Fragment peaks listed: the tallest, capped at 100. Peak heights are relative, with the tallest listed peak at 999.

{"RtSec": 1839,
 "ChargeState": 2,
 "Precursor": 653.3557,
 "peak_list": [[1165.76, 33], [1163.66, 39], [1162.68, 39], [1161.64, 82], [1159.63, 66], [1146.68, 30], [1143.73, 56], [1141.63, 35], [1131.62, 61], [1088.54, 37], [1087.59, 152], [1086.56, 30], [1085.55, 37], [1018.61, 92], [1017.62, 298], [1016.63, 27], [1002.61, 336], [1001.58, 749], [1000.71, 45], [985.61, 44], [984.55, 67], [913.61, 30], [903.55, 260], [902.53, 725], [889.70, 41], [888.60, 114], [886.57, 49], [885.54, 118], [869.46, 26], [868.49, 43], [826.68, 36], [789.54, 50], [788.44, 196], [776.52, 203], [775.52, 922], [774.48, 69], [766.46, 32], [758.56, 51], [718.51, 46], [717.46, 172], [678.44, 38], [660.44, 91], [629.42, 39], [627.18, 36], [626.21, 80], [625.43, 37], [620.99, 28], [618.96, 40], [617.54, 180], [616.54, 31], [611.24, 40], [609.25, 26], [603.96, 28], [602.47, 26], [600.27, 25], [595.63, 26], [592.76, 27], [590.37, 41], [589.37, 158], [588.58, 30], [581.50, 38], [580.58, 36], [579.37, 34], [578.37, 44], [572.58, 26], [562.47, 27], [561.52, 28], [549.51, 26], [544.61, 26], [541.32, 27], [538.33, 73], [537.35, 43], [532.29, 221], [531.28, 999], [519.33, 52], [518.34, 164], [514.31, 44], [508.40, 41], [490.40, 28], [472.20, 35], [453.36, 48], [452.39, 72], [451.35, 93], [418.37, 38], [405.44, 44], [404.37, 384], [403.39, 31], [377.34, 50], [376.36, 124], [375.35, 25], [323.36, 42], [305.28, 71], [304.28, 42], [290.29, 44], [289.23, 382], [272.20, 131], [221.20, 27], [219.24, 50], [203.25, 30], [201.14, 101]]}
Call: (+304.21)-VNAADIENR
Conf.: 99%
Not ruled out: nothing close
Chemical formula: C47[13C]7H92N17[15N]O19 | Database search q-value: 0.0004 | Protein: Tyrosine-protein phosphatase non-receptor type 6 (Ptpn6, P81718) | Precursor neutral mass: 1304.697 Da | Residues the ladder does not order: none
Assignments: y2-NH3 = 272.20, y2 = 289.23, a1 = 376.36, b1 = 404.37, b1 13C = 405.44, y3 = 418.37, a2 = 490.40, y4-NH3 = 514.31, b2 = 518.34, b2 13C = 519.33, y4 = 531.28, y4 13C = 532.29, a3 = 561.52, b3 = 589.37, b3 13C = 590.37, b4 = 660.44, y6 = 717.46, y6 13C = 718.51, b5 = 775.52, b5 13C = 776.52, y7 = 788.44, y7 13C = 789.54, y8-NH3 = 885.54, y8-NH3 13C = 886.57, b6 = 888.60, b6 13C = 889.70, y8 = 902.53, y8 13C = 903.55, b7 = 1017.62, b7 13C = 1018.61, b8 = 1131.62

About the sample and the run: The biological material was derived from Rattus rattus. The sample: material: INS-1E insulinoma cells; strain: INS-1E. The proteins were cleaved with trypsin. Instrument and fragmentation method: LTQ Orbitrap Velos, CID. The fragment scans are low resolution (about ±0.5 m/z).